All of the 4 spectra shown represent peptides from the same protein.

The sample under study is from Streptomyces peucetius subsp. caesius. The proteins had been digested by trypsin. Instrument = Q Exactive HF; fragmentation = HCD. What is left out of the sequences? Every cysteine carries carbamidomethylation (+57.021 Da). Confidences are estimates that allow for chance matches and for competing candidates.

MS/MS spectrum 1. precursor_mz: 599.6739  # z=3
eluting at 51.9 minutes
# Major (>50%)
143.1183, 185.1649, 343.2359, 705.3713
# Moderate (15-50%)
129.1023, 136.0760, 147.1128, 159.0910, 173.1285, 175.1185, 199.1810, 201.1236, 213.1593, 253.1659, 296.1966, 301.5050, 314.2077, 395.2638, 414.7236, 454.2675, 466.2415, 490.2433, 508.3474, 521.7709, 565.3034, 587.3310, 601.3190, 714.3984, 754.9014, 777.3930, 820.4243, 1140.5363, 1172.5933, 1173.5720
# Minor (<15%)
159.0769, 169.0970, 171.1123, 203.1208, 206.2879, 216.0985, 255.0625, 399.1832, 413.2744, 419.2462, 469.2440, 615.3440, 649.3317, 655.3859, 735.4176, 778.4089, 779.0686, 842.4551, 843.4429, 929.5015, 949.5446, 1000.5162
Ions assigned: y1-H2O (129.1023), y1 (147.1128), a2 (185.1649), b2 (213.1593), b3-H2O (296.1966), b3 (314.2077), y3 (343.2359), b4-H2O (395.2638), b4 (413.2744), y4-H2O (454.2675), b5-H2O (508.3474), y5 (601.3190), y6 (714.3984), y7 (842.4551), y8 (929.5015), y9 (1000.5162), y11 (1172.5933)
Proposed sequence: LVTVLVGDASQIEEPVK
Confidence in the match: very high, 99%

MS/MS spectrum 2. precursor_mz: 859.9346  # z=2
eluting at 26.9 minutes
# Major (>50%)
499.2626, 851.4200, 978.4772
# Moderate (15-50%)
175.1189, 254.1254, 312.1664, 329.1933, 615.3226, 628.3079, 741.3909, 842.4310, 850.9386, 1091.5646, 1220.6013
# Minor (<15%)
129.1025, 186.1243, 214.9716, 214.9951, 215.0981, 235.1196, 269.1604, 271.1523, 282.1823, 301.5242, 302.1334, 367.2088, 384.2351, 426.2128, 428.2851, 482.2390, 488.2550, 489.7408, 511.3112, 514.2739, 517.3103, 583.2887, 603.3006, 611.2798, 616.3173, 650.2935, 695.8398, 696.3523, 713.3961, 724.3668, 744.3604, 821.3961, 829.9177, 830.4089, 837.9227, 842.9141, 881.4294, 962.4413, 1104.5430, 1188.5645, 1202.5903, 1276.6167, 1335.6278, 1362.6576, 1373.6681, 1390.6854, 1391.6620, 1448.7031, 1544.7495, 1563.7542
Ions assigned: y1 (175.1189), int. PH (235.1196), b2-NH3 (254.1254), b2 (271.1523), int. ETA (302.1334), y3-NH3 (312.1664), y3 (329.1933), b3-NH3 (367.2088), b3 (384.2351), y4-NH3 (426.2128), b4-NH3 (482.2390), b8 2+ (488.2550), y9 2+ (489.7408), b4 (499.2626), y5 (514.2739), b10 2+ (603.3006), b5-NH3 (611.2798), y6 (615.3226), b5 (628.3079), int. PHETAN (650.2935), b12 2+ (695.8398), a6 (713.3961), b6-NH3 (724.3668), b6 (741.3909), y7 (744.3604), precursor-NH3 2+ (851.4200), y8 (881.4294), y9 (978.4772), y10 (1091.5646), b9 (1104.5430), b10-NH3 (1188.5645), y11-H2O (1202.5903), y11 (1220.6013), b11 (1276.6167), y12 (1335.6278), b12 (1390.6854), y13 (1448.7031), b14 (1544.7495)
Proposed sequence: NRLDEIPHETANPGR
Confidence in the match: very high, 99%

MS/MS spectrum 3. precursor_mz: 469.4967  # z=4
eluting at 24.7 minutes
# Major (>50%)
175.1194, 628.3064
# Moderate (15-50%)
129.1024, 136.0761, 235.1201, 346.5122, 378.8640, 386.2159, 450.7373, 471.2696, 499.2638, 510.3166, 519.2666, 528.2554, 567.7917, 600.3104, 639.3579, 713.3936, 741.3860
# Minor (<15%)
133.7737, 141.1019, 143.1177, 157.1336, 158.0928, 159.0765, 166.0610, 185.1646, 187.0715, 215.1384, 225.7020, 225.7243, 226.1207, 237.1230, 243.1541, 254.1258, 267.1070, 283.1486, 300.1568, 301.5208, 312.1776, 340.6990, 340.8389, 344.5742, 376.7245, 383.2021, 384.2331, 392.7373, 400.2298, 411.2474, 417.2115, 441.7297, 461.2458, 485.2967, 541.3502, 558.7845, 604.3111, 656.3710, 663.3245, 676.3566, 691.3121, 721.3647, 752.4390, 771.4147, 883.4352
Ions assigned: y1-NH3 (158.0928), y1 (175.1194), int. PH (235.1201), y4 2+ (243.1541), b2-NH3 (254.1258), int. HE (267.1070), y9 3+ (346.5122), y10 3+ (378.8640), b3 (384.2331), y7 2+ (386.2159), y8-H2O 2+ (441.7297), y8 2+ (450.7373), a4 (471.2696), y4 (485.2967), b4 (499.2638), y9 2+ (519.2666), y10-H2O 2+ (558.7845), y10 2+ (567.7917), a5 (600.3104), b5 (628.3064), a6 (713.3936), b6 (741.3860), y7 (771.4147), y8-NH3 (883.4352)
Proposed sequence: NRLDEIPHETANPGRR
Confidence in the match: very high, 99%

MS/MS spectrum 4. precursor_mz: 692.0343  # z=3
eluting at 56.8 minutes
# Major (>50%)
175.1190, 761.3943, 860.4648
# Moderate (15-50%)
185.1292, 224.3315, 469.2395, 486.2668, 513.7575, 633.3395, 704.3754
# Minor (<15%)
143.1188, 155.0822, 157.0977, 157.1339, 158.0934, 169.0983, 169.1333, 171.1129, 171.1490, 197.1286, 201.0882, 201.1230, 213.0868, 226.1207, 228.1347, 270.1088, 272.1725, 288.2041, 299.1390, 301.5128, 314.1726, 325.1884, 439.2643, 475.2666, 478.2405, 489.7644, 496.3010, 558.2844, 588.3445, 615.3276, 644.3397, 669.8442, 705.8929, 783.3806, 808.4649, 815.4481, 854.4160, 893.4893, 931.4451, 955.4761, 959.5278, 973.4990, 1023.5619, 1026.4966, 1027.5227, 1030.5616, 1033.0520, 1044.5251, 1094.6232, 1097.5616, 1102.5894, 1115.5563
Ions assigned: int. AV-CO (143.1188), int. VG (157.0977), a2 (157.1339), y1-NH3 (158.0934), int. PV-CO (169.1333), int. AV (171.1129), y1 (175.1190), b2 (185.1292), int. PV (197.1286), int. AE (201.0882), int. TV (201.1230), int. VGA (228.1347), b3 (314.1726), y4-NH3 (469.2395), y4 (486.2668), y5-H2O (615.3276), y5 (633.3395), y6 (704.3754), y7 (761.3943), b8-H2O (783.3806), b9-H2O (854.4160), y8 (860.4648), b10-H2O (955.4761), y9 (959.5278), b10 (973.4990), b11-H2O (1026.4966), y10 (1030.5616), b11 (1044.5251), b12-H2O (1097.5616), b12 (1115.5563)
Proposed sequence: LAETGTVEATAAVVGAFPVDR
Confidence in the match: very high, 99%

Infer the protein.
Insulinase family protein (OGH68_27900, A0ABY6IIH3).

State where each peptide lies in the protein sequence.
NRLDEIPHETANPGR (140-154), NRLDEIPHETANPGRR (140-155), LAETGTVEATAAVVGAFPVDR (406-426), LVTVLVGDASQIEEPVK (427-443).

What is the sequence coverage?
Coverage: 54 of 455 residues, 12%.